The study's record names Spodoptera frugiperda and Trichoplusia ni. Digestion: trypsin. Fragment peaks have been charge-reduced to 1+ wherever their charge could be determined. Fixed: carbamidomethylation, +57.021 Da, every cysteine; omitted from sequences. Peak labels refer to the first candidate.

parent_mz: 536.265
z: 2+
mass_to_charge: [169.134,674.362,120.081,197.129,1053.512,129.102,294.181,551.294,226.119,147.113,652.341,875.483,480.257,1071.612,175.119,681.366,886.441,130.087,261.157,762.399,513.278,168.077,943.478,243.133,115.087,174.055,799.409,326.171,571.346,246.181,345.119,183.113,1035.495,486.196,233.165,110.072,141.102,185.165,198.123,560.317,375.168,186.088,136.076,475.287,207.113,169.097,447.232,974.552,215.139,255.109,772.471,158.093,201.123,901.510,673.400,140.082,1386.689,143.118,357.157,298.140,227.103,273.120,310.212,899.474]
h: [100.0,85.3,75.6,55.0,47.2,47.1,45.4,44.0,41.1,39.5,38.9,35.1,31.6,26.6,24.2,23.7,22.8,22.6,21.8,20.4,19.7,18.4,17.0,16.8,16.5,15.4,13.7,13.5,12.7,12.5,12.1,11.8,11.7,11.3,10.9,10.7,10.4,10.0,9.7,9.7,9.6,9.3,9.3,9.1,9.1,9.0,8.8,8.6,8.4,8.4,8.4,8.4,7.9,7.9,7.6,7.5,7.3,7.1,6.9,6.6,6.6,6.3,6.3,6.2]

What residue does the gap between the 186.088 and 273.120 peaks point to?
With a residue mass of 87.032, serine (S) matches the gap of 87.032.

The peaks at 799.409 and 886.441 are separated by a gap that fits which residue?
The match is serine (S): gap 87.032, residue mass 87.032.

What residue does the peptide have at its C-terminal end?
R = arginine.

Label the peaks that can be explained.
175.12 is y1; 480.26 is y4; 551.29 is y5; 652.34 is y6; 799.41 is y7; 886.44 is y8; 186.09 is b2; 273.12 is b3; 168.08 is b2-H2O; 255.11 is b3-H2O; 158.09 is a2; 120.08 is imm(F)

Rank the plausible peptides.
QGSFTAGTFR - firm